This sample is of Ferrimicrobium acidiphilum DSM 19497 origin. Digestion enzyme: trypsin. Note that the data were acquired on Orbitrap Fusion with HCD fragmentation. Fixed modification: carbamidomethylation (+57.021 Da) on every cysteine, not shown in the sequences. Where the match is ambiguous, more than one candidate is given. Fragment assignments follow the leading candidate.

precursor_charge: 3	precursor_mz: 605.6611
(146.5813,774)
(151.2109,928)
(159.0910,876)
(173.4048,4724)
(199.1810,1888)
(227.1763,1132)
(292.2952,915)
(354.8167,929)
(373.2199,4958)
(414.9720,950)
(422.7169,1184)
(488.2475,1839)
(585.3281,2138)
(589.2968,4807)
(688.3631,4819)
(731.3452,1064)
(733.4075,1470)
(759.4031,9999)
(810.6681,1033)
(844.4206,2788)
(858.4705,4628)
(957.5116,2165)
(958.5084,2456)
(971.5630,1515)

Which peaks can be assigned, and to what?
373.2199 y3 | 488.2475 y4 | 589.2968 y5 | 688.3631 y6 | 759.4031 y7 | 858.4705 y8 | 971.5630 y9 | 227.1763 b2 | 585.3281 b6 | 844.4206 b8 | 957.5116 b9 | 199.1810 a2 | 958.5084 b9 iso1

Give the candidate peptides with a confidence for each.
1) LIDSGVMQIVAVTDPTR: firm, 99%